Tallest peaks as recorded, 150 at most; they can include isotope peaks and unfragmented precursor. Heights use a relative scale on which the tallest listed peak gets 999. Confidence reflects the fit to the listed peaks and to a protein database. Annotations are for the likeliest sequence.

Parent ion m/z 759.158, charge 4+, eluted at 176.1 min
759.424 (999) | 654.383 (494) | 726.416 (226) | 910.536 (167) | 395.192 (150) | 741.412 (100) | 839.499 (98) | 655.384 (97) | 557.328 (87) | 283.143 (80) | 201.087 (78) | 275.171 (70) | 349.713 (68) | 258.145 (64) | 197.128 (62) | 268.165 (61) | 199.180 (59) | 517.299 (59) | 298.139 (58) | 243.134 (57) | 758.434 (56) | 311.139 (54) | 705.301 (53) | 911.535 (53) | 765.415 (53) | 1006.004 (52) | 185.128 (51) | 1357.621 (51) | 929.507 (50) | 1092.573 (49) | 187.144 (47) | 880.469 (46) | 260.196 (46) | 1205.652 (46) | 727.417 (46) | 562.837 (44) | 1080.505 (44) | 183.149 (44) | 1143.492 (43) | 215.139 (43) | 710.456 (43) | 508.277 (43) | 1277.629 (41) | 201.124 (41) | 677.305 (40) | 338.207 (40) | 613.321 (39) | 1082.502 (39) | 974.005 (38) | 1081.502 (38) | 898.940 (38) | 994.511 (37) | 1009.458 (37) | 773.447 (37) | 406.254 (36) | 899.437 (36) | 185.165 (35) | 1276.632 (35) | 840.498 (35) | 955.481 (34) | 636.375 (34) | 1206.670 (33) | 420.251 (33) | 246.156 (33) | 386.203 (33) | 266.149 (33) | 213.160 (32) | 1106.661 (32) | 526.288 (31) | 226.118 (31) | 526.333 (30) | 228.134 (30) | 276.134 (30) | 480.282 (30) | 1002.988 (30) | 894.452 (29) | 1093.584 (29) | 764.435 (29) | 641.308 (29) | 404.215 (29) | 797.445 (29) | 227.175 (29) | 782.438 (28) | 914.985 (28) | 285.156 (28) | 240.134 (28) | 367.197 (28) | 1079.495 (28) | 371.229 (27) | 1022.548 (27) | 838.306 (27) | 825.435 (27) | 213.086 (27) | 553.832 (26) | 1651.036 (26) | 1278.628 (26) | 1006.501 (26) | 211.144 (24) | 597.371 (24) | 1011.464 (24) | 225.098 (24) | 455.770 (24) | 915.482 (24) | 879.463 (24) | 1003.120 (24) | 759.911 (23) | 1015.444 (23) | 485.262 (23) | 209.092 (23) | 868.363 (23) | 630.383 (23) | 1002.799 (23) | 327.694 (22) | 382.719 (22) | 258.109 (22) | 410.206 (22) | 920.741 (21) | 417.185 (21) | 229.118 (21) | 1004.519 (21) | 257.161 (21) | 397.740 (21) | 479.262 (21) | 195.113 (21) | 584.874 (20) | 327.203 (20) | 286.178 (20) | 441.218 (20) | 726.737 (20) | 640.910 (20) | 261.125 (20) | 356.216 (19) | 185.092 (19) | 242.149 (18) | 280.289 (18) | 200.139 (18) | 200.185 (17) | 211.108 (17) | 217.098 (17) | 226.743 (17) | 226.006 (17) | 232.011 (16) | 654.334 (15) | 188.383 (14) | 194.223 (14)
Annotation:
260.196: y2 +IK
557.328: y5 +PAE
654.383: y6 +P
327.694: y6++
782.438: y7 +Q
929.507: y8 +F
1092.573: y9 +Y
1205.652: y10 +I
898.940: y15++
955.481: y16++ +L
1006.004: y17++ +T
201.087: b2 +AE
726.416: b7
839.499: b8 +L
420.251: b8++
910.536: b9 +A
455.770: b9++
562.837: b11++ +LT
914.985: b17++
371.229: y3-H2O
636.375: y6-H2O
764.435: y7-H2O
765.415: y7-NH3
382.719: y7-H2O++
974.005: y17-CH4SO++
1106.661: b11-H2O
553.832: b11-H2O++
286.178: a3
266.149: int. PPA
285.156: int. GNL
298.139: int. PAE
395.192: int. PPAE
508.277: int. PPAEI
655.384: y6 iso1
727.417: b7 iso1
840.498: b8 iso1
899.437: y15++ iso1
911.535: b9 iso1
915.482: b17++ iso1
1006.501: y17++ iso1
1093.584: y9 iso1
Ranked matches:
  AELKGNLLALTLGYSHM[Oxidation]IYFQPPAEIK | firm
Modifications: oxidation on M17
Formula: C141H221N33O39S
Calculated mass: 3032.6045 Da
Backbone bonds with an ion: 14 of 26
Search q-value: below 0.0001
Protein: Large ribosomal subunit protein uL6 (rplF, Q8KAI6)
Location: 96-122
Neutral mass: 3032.603 Da
Order not shown by the fragments: A1-E2, L3-L7, G13-M17, P23-E25, I26-K27

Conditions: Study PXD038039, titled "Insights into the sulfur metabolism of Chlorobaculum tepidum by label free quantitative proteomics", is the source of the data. organism=Chlorobaculum tepidum TLS. Peptides were generated by digestion with trypsin. The data were collected using HCD fragmentation.